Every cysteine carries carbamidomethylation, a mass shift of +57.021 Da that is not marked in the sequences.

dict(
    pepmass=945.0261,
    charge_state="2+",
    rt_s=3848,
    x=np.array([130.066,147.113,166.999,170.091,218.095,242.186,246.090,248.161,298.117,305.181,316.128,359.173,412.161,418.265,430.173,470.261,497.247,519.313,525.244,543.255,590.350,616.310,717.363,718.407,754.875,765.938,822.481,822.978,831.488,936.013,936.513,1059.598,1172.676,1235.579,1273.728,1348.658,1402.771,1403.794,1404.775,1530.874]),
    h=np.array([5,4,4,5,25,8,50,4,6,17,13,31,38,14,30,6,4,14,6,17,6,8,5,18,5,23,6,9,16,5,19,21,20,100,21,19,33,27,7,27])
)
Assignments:
147.113,y1
248.161,y2
305.181,y3
418.265,y4
519.313,y5
590.350,y6
718.407,y7
831.488,y8
1059.598,y10
1172.676,y11
1273.728,y12
1402.771,y13
1530.874,y14
765.938,y14^2+
822.481,y15^2+
246.090,b2
359.173,b3
616.310,b5
717.363,b6
218.095,a2
936.013,parent-18^2+
936.513,parent-17^2+
242.186,IK internal
470.261,DLIQ internal
822.978,y15^2+ isotope
Rank 1: NMIKETLDLIQATIGTK, very high
Modified residues: none | Chemical formula: C82H145N21O27S | Calculated mass: 1888.0339 Da | Share of listed intensity explained: 59% | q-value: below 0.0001 | Protein: Neuropeptide (NEZAVI_LOCUS15863, A0A9P0HVU8) | Location: 82-98 | Precursor neutral mass: 1888.038 Da | Order not shown by the fragments: N1-M2, D8-L9
Further peaks fit a co-eluting peptide: EWNLLPMEEIFMNPK (2+, m/z 945.96): b2 316.128, b3 430.173, b4 543.255, y10 1235.579, y11 1348.658

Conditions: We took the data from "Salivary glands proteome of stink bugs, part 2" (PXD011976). The biological source of the sample is Nezara viridula. Recorded for this sample: material: salivary glands; sex and stage: mature female; extract: soluble protein extract, trypsin digest. Enzyme used for proteolysis: trypsin. The measurements were made on Q Exactive Plus.